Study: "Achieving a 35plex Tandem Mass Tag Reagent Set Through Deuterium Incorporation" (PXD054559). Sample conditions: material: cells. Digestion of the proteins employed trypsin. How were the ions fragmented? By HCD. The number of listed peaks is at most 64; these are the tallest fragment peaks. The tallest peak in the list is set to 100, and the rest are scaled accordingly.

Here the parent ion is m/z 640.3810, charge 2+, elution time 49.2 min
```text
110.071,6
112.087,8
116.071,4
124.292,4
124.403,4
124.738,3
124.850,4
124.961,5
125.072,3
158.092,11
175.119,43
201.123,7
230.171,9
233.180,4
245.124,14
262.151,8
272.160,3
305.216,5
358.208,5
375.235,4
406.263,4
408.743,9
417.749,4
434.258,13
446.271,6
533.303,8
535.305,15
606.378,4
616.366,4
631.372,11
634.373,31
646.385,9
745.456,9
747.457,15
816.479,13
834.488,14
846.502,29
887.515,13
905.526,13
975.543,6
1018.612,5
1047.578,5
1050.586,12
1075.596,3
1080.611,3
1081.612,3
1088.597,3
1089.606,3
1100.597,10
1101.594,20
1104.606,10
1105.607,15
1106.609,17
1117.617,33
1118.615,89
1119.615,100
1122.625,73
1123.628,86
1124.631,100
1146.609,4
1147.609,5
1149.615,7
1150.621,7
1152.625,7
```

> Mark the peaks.
175.119 [y1], 634.373 [b3], 846.502 [y8], 747.457 [b4], 535.305 [b2], 245.124 [y2-NH3], 834.488 [b5], 905.526 [b6], 434.258 [b1], 816.479 [b5-H2O], 887.515 [b6-H2O], 631.372 [precursor-H2O++], 158.092 [y1-NH3], 646.385 [y6], 745.456 [y7], 112.087 [immonium R-NH3], 262.151 [y2], 533.303 [y5], 446.271 [y4], 1018.612 [b7], 358.208 [y3-NH3], 305.216 [whole tag], 606.378 [a3], 406.263 [a1], 375.235 [y3], 616.366 [b3-H2O], 272.160 [int. LSA]

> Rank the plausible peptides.
[TMTpro]-ETVLSALSR
Estimated confidence: near certain, 99%

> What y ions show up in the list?
y1, y2, y3, y4, y5, y6, y7 and y8.

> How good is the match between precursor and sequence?
Using the theoretical m/z of 640.3807, one obtains an error of +0.5 ppm.

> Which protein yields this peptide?
Programmed cell death 6-interacting protein (PDCD6IP, Q8WUM4), residues 165 to 173.